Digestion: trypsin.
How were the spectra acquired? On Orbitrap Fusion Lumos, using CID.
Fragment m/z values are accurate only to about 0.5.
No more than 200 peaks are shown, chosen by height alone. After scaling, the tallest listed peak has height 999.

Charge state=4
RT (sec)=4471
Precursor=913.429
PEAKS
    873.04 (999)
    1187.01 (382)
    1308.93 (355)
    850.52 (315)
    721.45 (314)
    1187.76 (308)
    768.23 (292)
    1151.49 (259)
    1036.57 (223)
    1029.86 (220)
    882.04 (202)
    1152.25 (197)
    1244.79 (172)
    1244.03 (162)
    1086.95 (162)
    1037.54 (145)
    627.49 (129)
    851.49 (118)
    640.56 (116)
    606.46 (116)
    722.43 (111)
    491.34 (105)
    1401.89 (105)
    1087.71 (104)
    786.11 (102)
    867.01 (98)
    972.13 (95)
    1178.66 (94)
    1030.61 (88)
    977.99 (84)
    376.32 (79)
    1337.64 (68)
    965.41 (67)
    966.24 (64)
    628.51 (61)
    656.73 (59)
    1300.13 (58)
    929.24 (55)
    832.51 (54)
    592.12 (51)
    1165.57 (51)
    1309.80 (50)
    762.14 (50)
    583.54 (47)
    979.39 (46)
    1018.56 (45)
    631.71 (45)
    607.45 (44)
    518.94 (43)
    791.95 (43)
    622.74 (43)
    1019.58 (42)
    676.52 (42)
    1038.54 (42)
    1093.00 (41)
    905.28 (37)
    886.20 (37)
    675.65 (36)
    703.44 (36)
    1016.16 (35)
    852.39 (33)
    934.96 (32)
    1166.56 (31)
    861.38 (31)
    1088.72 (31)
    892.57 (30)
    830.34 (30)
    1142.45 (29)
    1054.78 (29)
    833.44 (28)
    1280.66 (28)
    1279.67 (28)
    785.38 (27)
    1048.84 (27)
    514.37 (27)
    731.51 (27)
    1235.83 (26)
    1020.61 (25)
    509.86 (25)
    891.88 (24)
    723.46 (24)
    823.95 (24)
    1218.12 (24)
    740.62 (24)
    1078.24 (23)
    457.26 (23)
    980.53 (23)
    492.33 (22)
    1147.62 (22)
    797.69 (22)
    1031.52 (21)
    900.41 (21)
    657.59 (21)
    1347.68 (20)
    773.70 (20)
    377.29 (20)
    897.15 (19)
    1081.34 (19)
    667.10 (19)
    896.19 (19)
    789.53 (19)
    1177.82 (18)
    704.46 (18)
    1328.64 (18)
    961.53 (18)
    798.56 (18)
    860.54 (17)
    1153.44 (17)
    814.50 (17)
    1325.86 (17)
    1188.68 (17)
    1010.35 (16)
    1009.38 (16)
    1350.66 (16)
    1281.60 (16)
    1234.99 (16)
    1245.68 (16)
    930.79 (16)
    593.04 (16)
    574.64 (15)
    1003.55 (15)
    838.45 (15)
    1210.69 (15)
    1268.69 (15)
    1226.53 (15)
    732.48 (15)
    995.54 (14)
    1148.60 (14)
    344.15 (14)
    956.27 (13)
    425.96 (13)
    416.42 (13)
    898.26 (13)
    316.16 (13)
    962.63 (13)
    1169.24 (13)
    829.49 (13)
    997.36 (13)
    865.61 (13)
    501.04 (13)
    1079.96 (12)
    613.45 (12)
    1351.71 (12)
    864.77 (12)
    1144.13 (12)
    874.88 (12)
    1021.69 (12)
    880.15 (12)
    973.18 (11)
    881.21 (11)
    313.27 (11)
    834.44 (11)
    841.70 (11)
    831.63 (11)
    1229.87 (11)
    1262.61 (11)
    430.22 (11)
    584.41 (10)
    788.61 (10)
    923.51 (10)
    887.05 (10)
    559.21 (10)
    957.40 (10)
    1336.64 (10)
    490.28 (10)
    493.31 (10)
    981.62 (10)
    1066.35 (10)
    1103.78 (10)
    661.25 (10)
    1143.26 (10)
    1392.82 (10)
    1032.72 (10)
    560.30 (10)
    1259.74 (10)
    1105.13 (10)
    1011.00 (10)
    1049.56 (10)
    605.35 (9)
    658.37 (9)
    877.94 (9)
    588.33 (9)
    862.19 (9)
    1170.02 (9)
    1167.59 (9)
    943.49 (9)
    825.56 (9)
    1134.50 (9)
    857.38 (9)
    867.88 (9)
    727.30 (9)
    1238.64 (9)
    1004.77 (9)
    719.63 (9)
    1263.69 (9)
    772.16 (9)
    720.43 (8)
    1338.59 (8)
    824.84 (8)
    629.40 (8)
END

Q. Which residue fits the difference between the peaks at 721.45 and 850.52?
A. Observed 129.07, residue mass 129.04, matched to glutamate (E).

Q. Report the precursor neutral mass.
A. From (m/z − 1.00728) × 4 we get 3649.687 Da.

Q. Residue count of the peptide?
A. Its length is 26 residues.

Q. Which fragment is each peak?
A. 376.32 = y1; 491.34 = y2; 606.46 = y3; 721.45 = y4; 850.52 = y5; 1036.57 = y7; 1165.57 = y8; 1279.67 = y9; 640.56 = y9++; 514.37 = b3; 627.49 = b4; 1029.86 = b14++; 1086.95 = b15++; 1151.49 = b16++; 1187.01 = b17++; 1244.03 = b18++; 703.44 = y4-H2O; 832.51 = y5-H2O; 1018.56 = y7-H2O; 1147.62 = y8-H2O; 377.29 = y1 M+1; 492.33 = y2 M+1; 607.45 = y3 M+1; 628.51 = b4 M+1; 704.46 = y4-H2O M+1; 722.43 = y4 M+1; 851.49 = y5 M+1; 1037.54 = y7 M+1; 1148.60 = y8-H2O M+1; 1166.56 = y8 M+1

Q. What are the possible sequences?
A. [+229.1629]-NLGLPTK[+229.1629]EEEEDDENEANEGEEDDDK[+229.1629]
Confidence in the match: secure

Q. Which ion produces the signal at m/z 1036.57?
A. Ion y7 is the peak at m/z 1036.57: the last 7 residues (GEEDDDK), charge 1+.

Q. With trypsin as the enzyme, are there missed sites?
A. 1, after K7.

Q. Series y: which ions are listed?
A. y1, y2, y3, y4, y5, y7, y8 and y9.